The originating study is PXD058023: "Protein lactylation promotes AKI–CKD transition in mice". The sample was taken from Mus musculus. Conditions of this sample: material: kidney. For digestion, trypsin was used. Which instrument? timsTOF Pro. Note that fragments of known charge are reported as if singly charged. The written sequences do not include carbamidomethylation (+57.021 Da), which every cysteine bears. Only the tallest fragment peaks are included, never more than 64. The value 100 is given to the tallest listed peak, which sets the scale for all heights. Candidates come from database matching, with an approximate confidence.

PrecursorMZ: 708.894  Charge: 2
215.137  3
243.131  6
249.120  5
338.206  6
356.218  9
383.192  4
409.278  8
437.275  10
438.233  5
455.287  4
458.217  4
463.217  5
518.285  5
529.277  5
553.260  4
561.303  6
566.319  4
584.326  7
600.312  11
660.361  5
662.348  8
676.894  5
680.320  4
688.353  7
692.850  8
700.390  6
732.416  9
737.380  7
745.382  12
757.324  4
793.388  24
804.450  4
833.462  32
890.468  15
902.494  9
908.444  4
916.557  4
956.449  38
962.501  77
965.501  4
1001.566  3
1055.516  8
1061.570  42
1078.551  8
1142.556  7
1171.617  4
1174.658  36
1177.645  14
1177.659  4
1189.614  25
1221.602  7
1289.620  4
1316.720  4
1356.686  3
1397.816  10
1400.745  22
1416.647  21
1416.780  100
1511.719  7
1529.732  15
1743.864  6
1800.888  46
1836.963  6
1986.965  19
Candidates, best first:
  EILVETK[hydroxyisobutyryl]EEIK: 0.90
Mods: hydroxyisobutyrylation on K7 | Matched intensity: 44% | Backbone bonds with an ion: 6 of 10 | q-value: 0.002 | Taxon: Mus musculus | Measured neutral mass: 1415.773 Da | Peptide ends: one end was not made by the enzyme
Peak annotations: a2 (215.14) | b2 (243.13) | b3-H2O (338.21) | b3 (356.22) | b4-H2O (437.28) | b4 (455.29) | y4 (518.29) | b5-H2O (566.32) | b5 (584.33) | p-NH3^2 (700.39) | y5 (732.42) | y6 (833.46) | y7 (962.50) | y8 (1061.57) | y9 (1174.66) | p (1416.78)